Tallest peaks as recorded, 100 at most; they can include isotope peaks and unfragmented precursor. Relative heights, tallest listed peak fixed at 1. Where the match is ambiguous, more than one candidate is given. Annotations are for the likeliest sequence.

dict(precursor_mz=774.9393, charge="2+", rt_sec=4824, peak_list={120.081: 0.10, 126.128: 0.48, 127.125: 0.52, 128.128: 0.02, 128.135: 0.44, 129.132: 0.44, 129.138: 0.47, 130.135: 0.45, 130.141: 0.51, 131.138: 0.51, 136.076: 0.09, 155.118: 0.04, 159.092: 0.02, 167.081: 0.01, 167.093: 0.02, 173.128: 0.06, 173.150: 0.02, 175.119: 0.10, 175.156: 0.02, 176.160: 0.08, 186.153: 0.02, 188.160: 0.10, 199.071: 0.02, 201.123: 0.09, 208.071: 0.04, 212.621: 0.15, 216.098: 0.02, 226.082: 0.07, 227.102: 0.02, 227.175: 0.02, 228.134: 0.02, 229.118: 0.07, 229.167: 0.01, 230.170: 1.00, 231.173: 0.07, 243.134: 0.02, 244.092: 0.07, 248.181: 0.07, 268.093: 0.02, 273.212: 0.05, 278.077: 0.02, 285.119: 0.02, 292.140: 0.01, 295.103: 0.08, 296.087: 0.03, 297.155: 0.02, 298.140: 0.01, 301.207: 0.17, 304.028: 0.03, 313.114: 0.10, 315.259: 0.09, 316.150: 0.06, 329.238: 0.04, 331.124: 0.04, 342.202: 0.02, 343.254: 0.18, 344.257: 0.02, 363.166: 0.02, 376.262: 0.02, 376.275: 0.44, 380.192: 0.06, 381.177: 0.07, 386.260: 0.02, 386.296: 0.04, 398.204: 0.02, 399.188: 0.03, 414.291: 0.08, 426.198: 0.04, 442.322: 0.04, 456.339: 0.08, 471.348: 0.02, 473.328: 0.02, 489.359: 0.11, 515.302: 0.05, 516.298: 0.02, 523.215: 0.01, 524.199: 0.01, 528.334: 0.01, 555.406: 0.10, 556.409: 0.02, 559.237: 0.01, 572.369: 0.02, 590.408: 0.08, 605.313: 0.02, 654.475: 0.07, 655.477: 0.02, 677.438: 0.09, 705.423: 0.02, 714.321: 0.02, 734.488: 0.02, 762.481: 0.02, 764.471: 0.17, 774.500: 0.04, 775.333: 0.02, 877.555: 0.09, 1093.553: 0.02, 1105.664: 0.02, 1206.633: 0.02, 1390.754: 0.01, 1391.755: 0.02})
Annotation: 376.28: y1, 489.36: y2, 590.41: y3, 677.44: y4, 764.47: y5, 877.56: y6, 1105.66: y8, 244.09: b2, 331.12: b3, 559.24: b5, 471.35: y2-H2O, 226.08: b2-H2O, 313.11: b3-H2O, 426.20: b4-H2O, 216.10: a2, 298.14: int. SID-H2O, 316.15: int. SID, 342.20: int. IDI, 230.17: tag ion, 126.13: tag reporter, 127.13: tag reporter, 128.13: tag reporter, 128.14: tag reporter, 129.13: tag reporter, 129.14: tag reporter, 130.14: tag reporter, 130.14: tag reporter, 131.14: tag reporter, 231.17: tag ion iso1
Peptide: ENSIDILSSTIK[+229.1629]
Estimated probability: 0.99
Other contenders: none close
Molecular formula: C64[13C]4H118N15[15N]O24
Protein: CXXC motif containing zinc binding protein (Czib, Q8BHG2)
Neutral mass: 1547.864 Da
Residues whose order the peaks leave open: E1-N2

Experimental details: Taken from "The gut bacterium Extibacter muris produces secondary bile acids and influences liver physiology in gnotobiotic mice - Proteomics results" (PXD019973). In terms of species, the sample is from Mus musculus. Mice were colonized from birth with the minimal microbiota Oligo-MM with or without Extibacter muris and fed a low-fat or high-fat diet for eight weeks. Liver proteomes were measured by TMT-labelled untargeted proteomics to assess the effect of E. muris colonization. The sample: material: liver. Cleaved with trypsin. The instrument was Q Exactive HF.